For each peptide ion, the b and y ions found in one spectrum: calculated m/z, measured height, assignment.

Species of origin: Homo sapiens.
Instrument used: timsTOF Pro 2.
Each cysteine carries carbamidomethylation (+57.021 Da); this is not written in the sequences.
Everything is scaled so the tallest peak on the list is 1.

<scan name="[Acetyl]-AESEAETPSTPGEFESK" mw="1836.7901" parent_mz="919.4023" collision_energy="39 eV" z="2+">
<mass_to_charge>330.130 363.187 459.172 530.209 659.252 760.300 793.373 894.420 981.452 1045.432 1078.505 1179.553 1308.595</mass_to_charge>
<int>0.51 0.23 0.55 0.50 0.62 0.46 0.58 0.97 0.57 0.45 1.00 0.25 0.11</int>
<ann>"b3" "y3" "b4" "b5" "b6" "b7" "y7" "y8" "y9" "b10" "y10" "y11" "y12"</ann>
</scan>

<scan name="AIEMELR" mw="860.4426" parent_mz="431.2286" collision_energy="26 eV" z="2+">
<mass_to_charge>288.203 314.171 417.246 548.286 677.329 790.413</mass_to_charge>
<int>0.10 0.02 0.06 0.16 1.00 0.04</int>
<ann>"y2" "b3" "y3" "y4" "y5" "y6"</ann>
</scan>

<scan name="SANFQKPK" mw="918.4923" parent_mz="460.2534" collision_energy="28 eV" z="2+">
<mass_to_charge>244.166 372.261 420.188 500.319 548.246 647.388 676.341 761.430 773.394 832.468</mass_to_charge>
<int>0.42 0.39 0.19 0.31 0.13 0.76 0.28 1.00 0.26 0.21</int>
<ann>"y2" "y3" "b4" "y4" "b5" "y5" "b6" "y6" "b7" "y7"</ann>
</scan>

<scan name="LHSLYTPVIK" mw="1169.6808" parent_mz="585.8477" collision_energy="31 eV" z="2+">
<mass_to_charge>251.150 260.197 451.266 456.318 557.366 614.330 715.377 720.429 812.430 833.513 911.499 920.545 1024.583 1057.604</mass_to_charge>
<int>0.46 0.45 0.09 0.50 0.39 0.08 0.39 1.00 0.09 0.81 0.68 0.91 0.18 0.81</int>
<ann>"b2" "y2" "b4" "y4" "y5" "b5" "b6" "y6" "b7" "y7" "b8" "y8" "b9" "y9"</ann>
</scan>

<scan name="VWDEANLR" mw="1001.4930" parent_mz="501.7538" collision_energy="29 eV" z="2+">
<mass_to_charge>286.155 288.203 401.182 402.246 473.283 530.225 602.326 715.305 717.353 828.389 903.432</mass_to_charge>
<int>0.13 0.03 0.08 0.12 0.10 0.04 0.20 0.09 1.00 0.08 0.25</int>
<ann>"b2" "y2" "b3" "y3" "y4" "b4" "y5" "b6" "y6" "b7" "y7"</ann>
</scan>

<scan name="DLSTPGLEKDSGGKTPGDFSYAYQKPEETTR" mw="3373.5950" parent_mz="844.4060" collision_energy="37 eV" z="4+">
<mass_to_charge>229.118 316.150 366.680 417.198 506.257 576.288 611.807 635.299 684.356 693.338 732.352 736.854 743.873 810.389 813.399 860.447 944.939 988.506 995.463 995.474 1056.521 1059.510 1112.524 1151.569 1194.056 1222.606 1281.609 1346.130 1385.670 1385.691</mass_to_charge>
<int>0.50 0.38 0.41 0.10 0.13 0.21 0.19 0.23 0.08 0.34 0.60 0.17 0.12 0.10 0.04 0.11 1.00 0.21 0.19 0.36 0.21 0.05 0.17 0.22 0.22 0.04 0.22 0.23 0.17 0.08</int>
<ann>"b2" "b3" "y6^2+" "b4" "y4" "y9^2+" "y10^2+" "y5" "b7" "y11^2+" "y6" "y12^2+" "b15^2+" "y13^2+" "b8" "y7" "y16^2+" "y8" "y17^2+" "b20^2+" "b10" "y18^2+" "b22^2+" "y9" "b23^2+" "y10" "y23^2+" "y24^2+" "y11" "b14"</ann>
</scan>

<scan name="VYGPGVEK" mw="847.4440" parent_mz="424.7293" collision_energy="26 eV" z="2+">
<mass_to_charge>263.139 276.155 320.160 375.224 417.213 432.245 474.235 529.298 573.303 586.320 702.346 749.383</mass_to_charge>
<int>0.15 0.17 0.11 0.11 0.21 0.16 0.12 0.43 0.13 1.00 0.10 0.98</int>
<ann>"b2" "y2" "b3" "y3" "b4" "y4" "b5" "y5" "b6" "y6" "b7" "y7"</ann>
</scan>

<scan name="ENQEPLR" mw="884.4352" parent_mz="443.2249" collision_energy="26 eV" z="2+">
<mass_to_charge>244.093 288.203 372.151 385.256 501.194 514.298 598.247 642.357 711.331 756.400</mass_to_charge>
<int>0.01 0.05 0.05 1.00 0.03 0.53 0.01 0.47 0.02 0.08</int>
<ann>"b2" "y2" "b3" "y3" "b4" "y4" "b5" "y5" "b6" "y6"</ann>
</scan>